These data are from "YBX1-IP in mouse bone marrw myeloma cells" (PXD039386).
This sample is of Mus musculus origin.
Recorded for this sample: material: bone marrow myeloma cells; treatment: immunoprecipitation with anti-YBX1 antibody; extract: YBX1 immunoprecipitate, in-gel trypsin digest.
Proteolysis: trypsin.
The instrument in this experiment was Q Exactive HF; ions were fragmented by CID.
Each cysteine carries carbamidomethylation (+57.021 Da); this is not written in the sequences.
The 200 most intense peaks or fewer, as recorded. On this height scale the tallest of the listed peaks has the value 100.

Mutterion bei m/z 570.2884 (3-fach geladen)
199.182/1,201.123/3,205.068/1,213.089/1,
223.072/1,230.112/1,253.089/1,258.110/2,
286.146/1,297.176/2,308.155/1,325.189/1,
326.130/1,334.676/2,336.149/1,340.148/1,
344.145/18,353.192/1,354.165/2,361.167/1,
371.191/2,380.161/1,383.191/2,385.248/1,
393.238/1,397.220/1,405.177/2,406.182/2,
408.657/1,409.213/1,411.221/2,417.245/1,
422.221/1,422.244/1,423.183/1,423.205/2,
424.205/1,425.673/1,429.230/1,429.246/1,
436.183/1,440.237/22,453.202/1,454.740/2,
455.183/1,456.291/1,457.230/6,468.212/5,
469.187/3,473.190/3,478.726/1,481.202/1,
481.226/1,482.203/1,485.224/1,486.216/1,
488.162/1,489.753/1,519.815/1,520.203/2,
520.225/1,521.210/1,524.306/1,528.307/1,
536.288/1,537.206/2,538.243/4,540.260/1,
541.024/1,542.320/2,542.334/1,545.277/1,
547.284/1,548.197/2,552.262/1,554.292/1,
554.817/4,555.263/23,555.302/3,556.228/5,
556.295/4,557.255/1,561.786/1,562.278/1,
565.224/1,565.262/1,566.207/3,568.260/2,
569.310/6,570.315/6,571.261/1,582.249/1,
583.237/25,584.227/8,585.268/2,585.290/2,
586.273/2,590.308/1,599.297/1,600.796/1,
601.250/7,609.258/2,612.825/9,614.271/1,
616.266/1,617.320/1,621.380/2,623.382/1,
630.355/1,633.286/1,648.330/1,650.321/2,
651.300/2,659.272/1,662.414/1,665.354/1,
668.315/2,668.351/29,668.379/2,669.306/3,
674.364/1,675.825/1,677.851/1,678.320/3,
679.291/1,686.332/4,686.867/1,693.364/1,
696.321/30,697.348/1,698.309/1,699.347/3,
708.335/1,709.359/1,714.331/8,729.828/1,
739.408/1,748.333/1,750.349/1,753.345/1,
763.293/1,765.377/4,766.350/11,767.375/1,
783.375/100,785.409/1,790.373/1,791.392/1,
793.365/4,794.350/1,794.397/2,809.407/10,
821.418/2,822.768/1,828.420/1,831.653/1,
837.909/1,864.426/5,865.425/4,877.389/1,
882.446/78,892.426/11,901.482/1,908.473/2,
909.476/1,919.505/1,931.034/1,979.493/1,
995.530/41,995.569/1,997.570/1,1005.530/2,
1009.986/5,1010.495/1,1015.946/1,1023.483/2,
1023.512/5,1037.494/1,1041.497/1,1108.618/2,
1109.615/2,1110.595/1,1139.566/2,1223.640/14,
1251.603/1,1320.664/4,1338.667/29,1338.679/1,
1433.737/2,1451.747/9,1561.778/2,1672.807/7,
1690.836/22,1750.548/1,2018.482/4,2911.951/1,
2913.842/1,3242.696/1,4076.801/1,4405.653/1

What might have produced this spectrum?
QELDDLLVDLDHQR [99%]

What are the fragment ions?
440.237 y(3) +HQR, 555.263 y(4) +D, 668.351 y(5) +L, 334.676 y(5)++, 783.375 y(6) +D, 882.446 y(7) +V, 995.530 y(8) +L, 1108.618 y(9) +L, 554.817 y(9)++, 1223.640 y(10) +D, 1338.667 y(11) +D, 1451.747 y(12) +L, 258.110 b(2) +QE, 371.191 b(3) +L, 486.216 b(4) +D, 601.250 b(5) +D, 714.331 b(6) +L, 1041.497 b(9) +LVD, 286.146 y(2)-NH3, 423.205 y(3)-NH3, 538.243 y(4)-NH3, 765.377 y(6)-H2O, 766.350 y(6)-NH3, 383.191 y(6)-H2O++, 864.426 y(7)-H2O, 489.753 y(8)-NH3++, 1320.664 y(11)-H2O, 1433.737 y(12)-H2O, 354.165 b(3)-NH3, 468.212 b(4)-H2O, 469.187 b(4)-NH3, 583.237 b(5)-H2O, 584.227 b(5)-NH3, 696.321 b(6)-H2O, 809.407 b(7)-H2O, 908.473 b(8)-H2O, 1023.512 b(9)-H2O, 1251.603 b(11)-H2O, 230.112 a(2), 686.332 a(6), 344.145 internal LDD, 457.230 internal LDDL, 473.190 internal ELDD, 481.202 internal DLDH, 865.425 y(7)-H2O iso1, 909.476 b(8)-H2O iso1, 1109.615 y(9) iso1